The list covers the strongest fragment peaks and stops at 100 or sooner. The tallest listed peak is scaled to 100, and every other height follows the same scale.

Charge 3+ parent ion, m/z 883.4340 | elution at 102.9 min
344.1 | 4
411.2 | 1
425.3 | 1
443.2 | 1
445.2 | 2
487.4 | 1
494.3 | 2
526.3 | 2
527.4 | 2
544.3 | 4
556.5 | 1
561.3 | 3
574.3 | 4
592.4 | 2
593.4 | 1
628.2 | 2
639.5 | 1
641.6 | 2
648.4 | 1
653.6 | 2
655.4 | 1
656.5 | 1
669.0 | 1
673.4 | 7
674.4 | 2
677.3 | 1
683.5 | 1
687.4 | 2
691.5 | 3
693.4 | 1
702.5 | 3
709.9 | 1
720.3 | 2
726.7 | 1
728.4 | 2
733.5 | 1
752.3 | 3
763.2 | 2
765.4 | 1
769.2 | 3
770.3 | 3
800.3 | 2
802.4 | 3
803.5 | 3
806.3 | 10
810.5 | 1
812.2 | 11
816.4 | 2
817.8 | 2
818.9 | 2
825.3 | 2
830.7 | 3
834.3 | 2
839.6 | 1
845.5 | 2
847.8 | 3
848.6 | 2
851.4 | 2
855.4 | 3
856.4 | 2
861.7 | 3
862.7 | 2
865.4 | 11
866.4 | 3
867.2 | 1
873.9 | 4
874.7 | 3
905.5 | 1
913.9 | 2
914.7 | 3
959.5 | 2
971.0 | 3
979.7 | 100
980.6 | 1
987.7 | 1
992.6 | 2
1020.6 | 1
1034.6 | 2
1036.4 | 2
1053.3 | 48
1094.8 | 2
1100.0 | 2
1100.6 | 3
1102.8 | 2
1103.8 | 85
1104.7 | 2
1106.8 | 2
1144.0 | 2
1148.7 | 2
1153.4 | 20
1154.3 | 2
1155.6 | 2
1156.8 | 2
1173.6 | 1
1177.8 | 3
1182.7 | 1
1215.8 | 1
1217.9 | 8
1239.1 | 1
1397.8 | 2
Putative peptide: DVEVTFPEEYHAEDLAGK[Carbamidomethyl]PAVFK (low, 50%); DVEVTFPEEYH[Carbamidomethyl]AEDLAGKPAVFK (very low, 15%)
The fragments leave the site open.
Peaks accounted for (best match): y5 = 561.3; y7 +GK[Carbamidomethyl] = 803.5; y13 2+ = 720.3; y17 2+ = 979.7; y18 2+ +F = 1053.3; y19 2+ +T = 1103.8; y20 2+ +V = 1153.4; y21 2+ +E = 1217.9; y21 3+ = 812.2; b3 +DVE = 344.1; b5 +VT = 544.3; b6 +F = 691.5; y21-H2O 3+ = 806.3; b5-H2O = 526.3; b6-H2O = 673.4; b6-H2O 13C = 674.4

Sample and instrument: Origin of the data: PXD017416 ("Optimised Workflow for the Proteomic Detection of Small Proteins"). This one is from Bacillus subtilis subsp. subtilis str. 168. The enzyme used for digestion was trypsin. Fragmentation: CID. Fragment m/z values are accurate only to about 0.5.